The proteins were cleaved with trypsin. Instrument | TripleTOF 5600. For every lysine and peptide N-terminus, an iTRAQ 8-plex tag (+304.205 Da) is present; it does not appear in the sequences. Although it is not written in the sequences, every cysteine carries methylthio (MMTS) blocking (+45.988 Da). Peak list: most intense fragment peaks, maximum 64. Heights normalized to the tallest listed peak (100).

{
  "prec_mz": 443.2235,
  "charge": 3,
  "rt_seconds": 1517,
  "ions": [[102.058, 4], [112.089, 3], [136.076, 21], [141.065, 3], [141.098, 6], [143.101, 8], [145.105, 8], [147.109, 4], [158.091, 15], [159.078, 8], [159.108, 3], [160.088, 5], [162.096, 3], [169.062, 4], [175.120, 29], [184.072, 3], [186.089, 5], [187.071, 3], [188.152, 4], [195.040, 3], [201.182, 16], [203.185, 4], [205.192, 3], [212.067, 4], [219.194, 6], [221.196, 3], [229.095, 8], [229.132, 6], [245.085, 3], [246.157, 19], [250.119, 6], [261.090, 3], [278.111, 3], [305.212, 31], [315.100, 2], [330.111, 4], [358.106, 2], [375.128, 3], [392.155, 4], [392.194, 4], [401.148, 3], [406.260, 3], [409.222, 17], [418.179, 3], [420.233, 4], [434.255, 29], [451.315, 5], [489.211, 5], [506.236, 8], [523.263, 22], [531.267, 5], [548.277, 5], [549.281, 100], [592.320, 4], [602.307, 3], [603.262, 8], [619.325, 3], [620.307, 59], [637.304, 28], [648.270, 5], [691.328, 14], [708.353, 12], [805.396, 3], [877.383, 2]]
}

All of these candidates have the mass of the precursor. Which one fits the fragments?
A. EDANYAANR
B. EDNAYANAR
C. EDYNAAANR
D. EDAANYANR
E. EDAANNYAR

Option E: EDAANNYAR.

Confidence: 0.99
Peak identities:
175.12,y1
246.16,y2
409.22,y3
523.26,y4
637.30,y5
708.35,y6
434.26,b1
549.28,b2
620.31,b3
805.40,b5
158.09,y1-NH3
229.13,y2-NH3
392.19,y3-NH3
506.24,y4-NH3
691.33,y6-NH3
877.38,y8-NH3
531.27,b2-H2O
602.31,b3-H2O
406.26,a1
592.32,a3
159.08,int DA-CO
186.09,int AN
187.07,int DA
229.10,int NN
250.12,int NY-CO
278.11,int NY
392.16,int NNY
136.08,imm. Y
305.21,intact tag